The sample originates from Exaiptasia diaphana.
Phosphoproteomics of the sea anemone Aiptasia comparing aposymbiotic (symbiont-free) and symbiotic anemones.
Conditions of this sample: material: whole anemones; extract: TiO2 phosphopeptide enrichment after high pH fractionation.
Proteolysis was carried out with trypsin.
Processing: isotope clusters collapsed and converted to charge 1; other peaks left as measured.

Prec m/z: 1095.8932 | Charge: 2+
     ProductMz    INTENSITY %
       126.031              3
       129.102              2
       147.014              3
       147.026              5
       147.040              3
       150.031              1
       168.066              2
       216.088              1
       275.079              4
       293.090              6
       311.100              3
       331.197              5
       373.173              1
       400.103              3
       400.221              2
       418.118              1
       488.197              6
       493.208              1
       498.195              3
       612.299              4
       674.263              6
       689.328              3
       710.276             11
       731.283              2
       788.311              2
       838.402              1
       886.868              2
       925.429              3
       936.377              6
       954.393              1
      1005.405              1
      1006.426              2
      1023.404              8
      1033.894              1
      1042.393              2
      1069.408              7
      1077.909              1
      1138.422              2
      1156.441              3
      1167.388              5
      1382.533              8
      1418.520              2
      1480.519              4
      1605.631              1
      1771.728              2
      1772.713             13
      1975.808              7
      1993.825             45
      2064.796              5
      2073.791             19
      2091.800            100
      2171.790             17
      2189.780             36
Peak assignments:
y1-H2O 129.10
y3 331.20
b3 373.17
y4-H3PO4 400.22
b4 488.20
y4 498.20
y6-H3PO4 612.30
b6 674.26
y6 710.28
b7 731.28
b8 788.31
y8-H3PO4 838.40
y9-H3PO4 925.43
y8 936.38
b10-H3PO4 954.39
y9-H2O 1005.41
y9 1023.40
b11-H3PO4 1069.41
y10 1138.42
b12-H3PO4 1156.44
b11 1167.39
b14-H3PO4 1382.53
b14 1480.52
prec 2189.78
ID: KDEDGEGGPS[+79.9663]DSPEPDS[+79.9663]PSK at M+1
Confidence: 98%
Modifications: phosphorylation on S10 and phosphorylation on S17
Cleavages seen: 11 of 19
Source protein: Class II aldolase/adducin N-terminal domain-containing protein (A0A913WXE9)
Taxon: Exaiptasia diaphana
Order not shown by the fragments: K1-E3, G5-E6, P9-S10, P13-E14, P15-D16, P18-K20